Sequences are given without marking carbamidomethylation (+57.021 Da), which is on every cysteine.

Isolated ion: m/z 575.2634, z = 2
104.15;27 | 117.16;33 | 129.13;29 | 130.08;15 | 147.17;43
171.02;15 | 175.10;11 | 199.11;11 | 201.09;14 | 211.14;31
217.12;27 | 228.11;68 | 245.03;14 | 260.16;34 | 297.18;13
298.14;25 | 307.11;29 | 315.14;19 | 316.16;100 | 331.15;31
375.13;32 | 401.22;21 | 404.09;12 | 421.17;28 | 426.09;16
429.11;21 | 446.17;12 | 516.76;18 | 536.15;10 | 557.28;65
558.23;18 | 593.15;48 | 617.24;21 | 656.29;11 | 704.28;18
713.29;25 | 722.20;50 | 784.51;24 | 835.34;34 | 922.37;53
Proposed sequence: VQSIEGDNCK - very strong, 99%
Formula: C45H76N14O19S; Explained intensity: 53%; Stretches of unproven order: V1-Q2
Peak identities: 147.17 = y1, 307.11 = y2, 421.17 = y3, 536.15 = y4, 593.15 = y5, 722.20 = y6, 835.34 = y7, 922.37 = y8, 228.11 = b2, 315.14 = b3, 557.28 = b5, 129.13 = y1-H2O, 404.09 = y3-NH3, 704.28 = y6-H2O, 211.14 = b2-NH3, 297.18 = b3-H2O, 298.14 = b3-NH3, 558.23 = b5 13C

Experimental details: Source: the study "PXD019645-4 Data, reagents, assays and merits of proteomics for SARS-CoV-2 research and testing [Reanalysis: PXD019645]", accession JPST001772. Spectral libraries for DIA and PRM assays of viral proteins were also generated. The peptides come from proteins digested with trypsin. Measurements were performed with Orbitrap Fusion Lumos as the instrument. Low-resolution MS/MS; allow 0.5 m/z on fragment masses.